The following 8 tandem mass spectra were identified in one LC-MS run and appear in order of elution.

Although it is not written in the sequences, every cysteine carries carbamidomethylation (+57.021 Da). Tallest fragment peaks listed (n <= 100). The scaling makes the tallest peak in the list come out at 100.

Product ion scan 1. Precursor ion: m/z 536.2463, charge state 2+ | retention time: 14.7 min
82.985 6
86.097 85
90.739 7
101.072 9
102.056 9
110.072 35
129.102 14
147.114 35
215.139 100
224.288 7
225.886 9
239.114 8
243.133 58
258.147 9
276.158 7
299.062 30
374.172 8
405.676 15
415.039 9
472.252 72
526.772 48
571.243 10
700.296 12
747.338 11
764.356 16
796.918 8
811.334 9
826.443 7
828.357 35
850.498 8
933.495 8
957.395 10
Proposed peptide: LEQEM[Oxidation]GGYK at M+1 (high, 99%)
Ion assignments: a2 215.139, Imm-L/I 86.097, b2 243.133, y7 828.357, y1 147.114, y7-CH4SO 764.356, y7-H2O^2+ 405.676, y1-H2O 129.102, y6 700.296, y8 957.395, Imm-E 102.056, y7-NH3 811.334, Imm-Q 101.072

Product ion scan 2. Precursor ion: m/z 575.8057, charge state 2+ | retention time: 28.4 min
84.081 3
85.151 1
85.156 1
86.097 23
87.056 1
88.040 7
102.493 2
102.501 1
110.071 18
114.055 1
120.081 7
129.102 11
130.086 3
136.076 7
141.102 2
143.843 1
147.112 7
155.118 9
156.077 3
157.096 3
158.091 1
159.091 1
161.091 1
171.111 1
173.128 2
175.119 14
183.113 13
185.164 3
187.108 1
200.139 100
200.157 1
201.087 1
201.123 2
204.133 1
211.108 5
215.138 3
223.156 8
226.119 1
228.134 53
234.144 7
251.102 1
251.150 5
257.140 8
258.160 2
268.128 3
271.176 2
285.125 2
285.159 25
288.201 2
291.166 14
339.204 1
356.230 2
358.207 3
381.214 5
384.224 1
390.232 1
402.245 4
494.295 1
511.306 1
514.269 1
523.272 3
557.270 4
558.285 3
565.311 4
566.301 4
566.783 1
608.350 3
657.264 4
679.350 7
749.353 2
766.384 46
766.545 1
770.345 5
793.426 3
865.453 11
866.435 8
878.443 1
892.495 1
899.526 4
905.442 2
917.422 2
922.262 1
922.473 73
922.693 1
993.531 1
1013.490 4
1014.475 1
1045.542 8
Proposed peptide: NLGVSNYNIR at M+1 (high, 98%)
Ion assignments: a2 200.139, y8 922.473, b2 228.134, y6 766.384, b3 285.159, Imm-L/I 86.097, y1 175.119, internal GV-CO 129.102, y7 865.453, y5 679.350, Imm-Y 136.076, b2-NH3 211.108, y3 402.245, y4 565.311, prec-H2O^2+ 566.301, internal GV 157.096, b3-NH3 268.128, y8-NH3 905.442, y2 288.201, a4 356.230, y2-NH3 271.176, y6-NH3 749.353, internal LG 171.111, b4 384.224, a1 87.056, y1-NH3 158.091, internal VS 187.108

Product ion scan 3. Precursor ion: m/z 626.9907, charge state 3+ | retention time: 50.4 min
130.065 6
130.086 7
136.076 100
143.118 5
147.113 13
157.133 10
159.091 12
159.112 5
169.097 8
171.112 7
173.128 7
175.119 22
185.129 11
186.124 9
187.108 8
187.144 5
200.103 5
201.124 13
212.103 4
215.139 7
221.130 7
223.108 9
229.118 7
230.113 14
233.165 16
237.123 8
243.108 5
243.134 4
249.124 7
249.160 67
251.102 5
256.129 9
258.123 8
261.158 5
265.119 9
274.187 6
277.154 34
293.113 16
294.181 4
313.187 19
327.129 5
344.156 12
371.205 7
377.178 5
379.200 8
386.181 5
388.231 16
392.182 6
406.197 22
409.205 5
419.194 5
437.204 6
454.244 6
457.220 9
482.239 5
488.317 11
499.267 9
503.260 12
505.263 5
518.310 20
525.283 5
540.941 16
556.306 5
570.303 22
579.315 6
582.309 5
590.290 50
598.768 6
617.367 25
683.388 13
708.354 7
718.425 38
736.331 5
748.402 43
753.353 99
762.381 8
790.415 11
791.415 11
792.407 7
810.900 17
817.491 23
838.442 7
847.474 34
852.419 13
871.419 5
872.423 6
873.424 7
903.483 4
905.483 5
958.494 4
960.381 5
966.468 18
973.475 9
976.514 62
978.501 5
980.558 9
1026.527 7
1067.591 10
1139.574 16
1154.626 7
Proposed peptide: LAQWAITQNVYSDNVR at M+1 (high, 99%)
Ion assignments: Imm-Y 136.076, y6 753.353, y5 590.290, b5 570.303, y1 175.119, b3 313.187, y8 966.468, y3 388.231, b6 683.388, y7 852.419, y4 503.260, Imm-W 159.091, internal TQN 344.156, b2 185.129, a2 157.133, internal AQWA 457.220, b4 499.267, y3-NH3 371.205, y2 274.187, internal AQW 386.181, y6-NH3 736.331, b4-NH3 482.239, y6^2+ 377.178

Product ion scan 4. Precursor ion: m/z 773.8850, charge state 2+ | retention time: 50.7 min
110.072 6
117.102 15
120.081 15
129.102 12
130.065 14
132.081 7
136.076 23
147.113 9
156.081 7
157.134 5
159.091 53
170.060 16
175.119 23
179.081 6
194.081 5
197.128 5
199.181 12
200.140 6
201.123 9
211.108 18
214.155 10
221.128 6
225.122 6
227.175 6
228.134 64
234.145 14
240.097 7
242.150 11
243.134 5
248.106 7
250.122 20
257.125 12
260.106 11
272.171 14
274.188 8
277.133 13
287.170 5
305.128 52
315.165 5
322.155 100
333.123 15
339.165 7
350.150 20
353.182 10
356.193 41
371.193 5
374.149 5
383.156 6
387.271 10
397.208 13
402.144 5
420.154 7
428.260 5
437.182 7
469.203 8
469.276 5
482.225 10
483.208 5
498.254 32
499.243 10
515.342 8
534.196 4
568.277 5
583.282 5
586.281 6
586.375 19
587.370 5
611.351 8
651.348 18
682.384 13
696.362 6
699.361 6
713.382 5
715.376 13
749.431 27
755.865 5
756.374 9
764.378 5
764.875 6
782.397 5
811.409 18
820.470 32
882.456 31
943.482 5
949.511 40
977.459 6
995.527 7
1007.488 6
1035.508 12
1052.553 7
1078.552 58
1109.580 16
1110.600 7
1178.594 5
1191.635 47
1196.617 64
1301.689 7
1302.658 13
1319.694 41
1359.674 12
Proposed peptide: WYSGGIAEAITYSK at M+1 (high, 99%)
Ion assignments: a2 322.155, internal GGI 228.134, y12 1196.617, Imm-W 159.091, y4 498.254, y8 882.456, Imm-Y 136.076, b2 350.150, y7 811.409, y11 1109.580, y2 234.145, y6 682.384, y3 397.208, y1-H2O 129.102, y13 1359.674, internal GIA 242.150, y1 147.113, b3 437.182, y9 995.527, y10 1052.553, prec-NH3^2+ 764.875, y12-H2O 1178.594, prec-H2O^2+ 764.378, internal GIAE 371.193, internal SGGI 315.165

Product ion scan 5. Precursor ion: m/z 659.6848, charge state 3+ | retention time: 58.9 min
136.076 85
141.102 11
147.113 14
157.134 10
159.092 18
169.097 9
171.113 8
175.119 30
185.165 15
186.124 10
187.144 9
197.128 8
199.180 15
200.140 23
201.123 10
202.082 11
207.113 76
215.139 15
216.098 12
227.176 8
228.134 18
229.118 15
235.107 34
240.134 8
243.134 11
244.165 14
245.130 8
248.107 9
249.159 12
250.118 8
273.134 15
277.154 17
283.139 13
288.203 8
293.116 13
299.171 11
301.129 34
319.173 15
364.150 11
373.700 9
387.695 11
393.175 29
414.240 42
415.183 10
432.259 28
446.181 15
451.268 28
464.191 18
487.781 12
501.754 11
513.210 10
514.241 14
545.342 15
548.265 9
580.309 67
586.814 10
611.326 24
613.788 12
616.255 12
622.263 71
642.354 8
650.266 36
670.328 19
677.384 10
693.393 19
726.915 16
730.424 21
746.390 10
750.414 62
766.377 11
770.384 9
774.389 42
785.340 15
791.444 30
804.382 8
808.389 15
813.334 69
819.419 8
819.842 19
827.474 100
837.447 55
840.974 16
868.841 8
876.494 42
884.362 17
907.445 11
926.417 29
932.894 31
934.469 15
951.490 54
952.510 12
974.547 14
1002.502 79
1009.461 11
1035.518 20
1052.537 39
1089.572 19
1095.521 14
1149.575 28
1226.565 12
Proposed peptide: TGRPGAAYLDFPANILSGR at M+1 (high, 99%)
Ion assignments: y8 827.474, Imm-Y 136.076, b10 1002.502, y8^2+ 414.240, b8 774.389, y1 175.119, b11 1149.575, y4 432.259, b7 611.326, y7 730.424, y10 1089.572, y3 319.173, y5 545.342, y9 974.547, internal PAN 283.139, y9^2+ 487.781, b8^2+ 387.695, b10^2+ 501.754, internal ANI 299.171, y6-NH3 642.354

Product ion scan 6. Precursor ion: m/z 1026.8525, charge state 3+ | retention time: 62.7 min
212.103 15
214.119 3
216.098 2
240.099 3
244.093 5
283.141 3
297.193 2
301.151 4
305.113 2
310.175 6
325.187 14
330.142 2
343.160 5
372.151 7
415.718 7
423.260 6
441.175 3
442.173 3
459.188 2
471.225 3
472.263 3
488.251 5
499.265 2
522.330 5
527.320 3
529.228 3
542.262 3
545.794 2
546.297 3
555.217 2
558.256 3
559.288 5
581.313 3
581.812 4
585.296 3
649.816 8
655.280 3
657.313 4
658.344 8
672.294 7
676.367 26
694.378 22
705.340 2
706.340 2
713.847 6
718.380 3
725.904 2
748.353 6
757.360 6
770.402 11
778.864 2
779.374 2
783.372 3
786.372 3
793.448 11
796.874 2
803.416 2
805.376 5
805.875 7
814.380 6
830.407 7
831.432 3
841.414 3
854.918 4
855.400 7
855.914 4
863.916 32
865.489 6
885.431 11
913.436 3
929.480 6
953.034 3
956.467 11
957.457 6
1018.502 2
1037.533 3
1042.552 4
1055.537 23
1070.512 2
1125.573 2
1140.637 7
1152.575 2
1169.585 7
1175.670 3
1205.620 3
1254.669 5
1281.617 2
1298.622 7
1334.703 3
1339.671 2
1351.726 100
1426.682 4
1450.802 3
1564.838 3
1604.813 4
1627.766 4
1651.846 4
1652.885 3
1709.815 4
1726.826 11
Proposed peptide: VAGDGEKIDAVNEQSNVPNIYAVGDVLYK at M+1 (high, 99%)
Ion assignments: y12 1351.726, b17^2+ 863.916, y12^2+ 676.367, b11 1055.537, y6 694.378, internal PN 212.103, internal PNI 325.187, b17 1726.826, b8 770.402, b9 885.431, y7 793.448, b10 956.467, b13^2+ 649.816, b17-NH3^2+ 855.400, b12 1169.585, y10 1140.637, internal NEQ 372.151, b13 1298.622, b16-NH3^2+ 805.875, b15^2+ 757.360, b16^2+ 814.380, b15-H2O^2+ 748.353, y2 310.175, b14^2+ 713.847, y3 423.260, y4 522.330, b4 343.160, y11 1254.669, b16-H2O^2+ 805.376, internal PNIYA 559.288, internal PNIY 488.251, internal NE 244.093, b7 657.313, y15 1651.846, b14 1426.682, internal SNV 301.151, b17-NH3 1709.815, b17-H2O^2+ 854.918, b16 1627.766, y13 1450.802, b12^2+ 585.296, b6 529.228, b11-H2O 1037.533, internal VN 214.119, y12-NH3 1334.703, y14 1564.838, internal SNV-H2O 283.141, y24^2+ 1339.671, internal QS 216.098, internal QSN 330.142, b14-NH3^2+ 705.340, y13^2+ 725.904, b13-NH3 1281.617

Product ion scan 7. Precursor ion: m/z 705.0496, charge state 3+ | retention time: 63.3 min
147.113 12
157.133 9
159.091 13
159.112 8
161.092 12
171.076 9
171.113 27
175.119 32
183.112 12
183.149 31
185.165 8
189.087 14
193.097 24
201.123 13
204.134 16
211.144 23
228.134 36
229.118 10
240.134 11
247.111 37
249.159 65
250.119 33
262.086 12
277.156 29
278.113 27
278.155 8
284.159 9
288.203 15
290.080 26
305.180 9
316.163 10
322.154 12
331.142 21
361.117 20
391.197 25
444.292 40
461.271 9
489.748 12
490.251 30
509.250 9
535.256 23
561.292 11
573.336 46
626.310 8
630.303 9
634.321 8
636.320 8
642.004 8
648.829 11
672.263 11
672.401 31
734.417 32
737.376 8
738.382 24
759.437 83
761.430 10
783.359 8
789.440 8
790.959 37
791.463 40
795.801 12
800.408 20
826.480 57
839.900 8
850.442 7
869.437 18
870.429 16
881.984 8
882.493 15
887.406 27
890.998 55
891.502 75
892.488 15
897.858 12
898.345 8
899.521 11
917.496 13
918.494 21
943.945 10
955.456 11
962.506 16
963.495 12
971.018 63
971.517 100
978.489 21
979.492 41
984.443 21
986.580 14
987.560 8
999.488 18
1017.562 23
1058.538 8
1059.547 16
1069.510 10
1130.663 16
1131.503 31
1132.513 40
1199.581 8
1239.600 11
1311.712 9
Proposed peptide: GICEAIRPLDNLSVEGLVR at M+2 (high, 99%)
Ion assignments: y17^2+ iso1 971.517, y7 759.437, y16^2+ iso1 891.502, y17^2+ 971.018, y15^2+ 826.480, y16^2+ 890.998, y5 573.336, y14^2+ iso1 791.463, y4 444.292, y14^2+ 790.959, y13^2+ 734.417, y1 175.119, y6 672.401, b2 171.113, b3 331.142, b7 800.408, internal CEA 361.117, y17-NH3^2+ 962.506, y16-NH3^2+ 882.493, y12 1311.712, y16-H2O^2+ 881.984

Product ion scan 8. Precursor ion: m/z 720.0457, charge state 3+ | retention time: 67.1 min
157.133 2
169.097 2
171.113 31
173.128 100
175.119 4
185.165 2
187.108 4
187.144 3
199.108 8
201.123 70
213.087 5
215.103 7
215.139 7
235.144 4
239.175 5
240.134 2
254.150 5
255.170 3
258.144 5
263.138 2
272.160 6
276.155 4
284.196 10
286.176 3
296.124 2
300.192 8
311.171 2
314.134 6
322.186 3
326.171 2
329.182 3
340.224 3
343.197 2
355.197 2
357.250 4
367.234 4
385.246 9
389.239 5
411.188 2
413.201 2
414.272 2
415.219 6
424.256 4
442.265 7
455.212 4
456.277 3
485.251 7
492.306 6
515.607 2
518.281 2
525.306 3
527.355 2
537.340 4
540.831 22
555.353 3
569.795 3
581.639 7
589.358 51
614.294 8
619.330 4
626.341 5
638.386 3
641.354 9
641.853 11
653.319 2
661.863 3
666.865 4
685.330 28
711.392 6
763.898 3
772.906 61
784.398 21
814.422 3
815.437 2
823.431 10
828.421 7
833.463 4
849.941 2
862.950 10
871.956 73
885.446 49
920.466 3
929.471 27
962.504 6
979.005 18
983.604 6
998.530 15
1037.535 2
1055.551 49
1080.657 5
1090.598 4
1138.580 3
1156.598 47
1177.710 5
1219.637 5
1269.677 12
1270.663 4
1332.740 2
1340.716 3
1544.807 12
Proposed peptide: SLVDPTPDLEKELTTELEK at M+1 (high, 99%)
Ion assignments: a2 173.128, y15^2+ 871.956, b2 201.123, y13^2+ 772.906, internal PT-CO 171.113, y16^2+ 929.471, y17^2+ 979.005, y13 1544.807, y14^2+ 823.431, y15-H2O^2+ 862.950, b3 300.192, internal PT 199.108, internal LT 215.139, internal VD 215.103, b4 415.219, internal DPT 314.134, y8 962.504, y3 389.239, internal DP 213.087, y10 1219.637, y2-H2O 258.144, y9 1090.598, y2 276.155, internal PDLE 455.212, y11^2+ 666.865, y7 833.463, y5 619.330, internal VD-CO 187.108, internal LT-CO 187.144, y14-H2O^2+ 814.422, b9-H2O 920.466, y13-H2O^2+ 763.898, internal DPTP 411.188, internal PDL 326.171, y4 518.281, internal DPT-H2O 296.124, internal VDPT 413.201, internal PTPDLE 653.319

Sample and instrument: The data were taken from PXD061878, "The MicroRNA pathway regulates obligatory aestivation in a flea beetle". This sample is of Psylliodes chrysocephalus origin. Recorded for this sample: material: whole body, adult females (pool of 4). Enzyme used for proteolysis: trypsin. Instrument and fragmentation method: Q Exactive, HCD.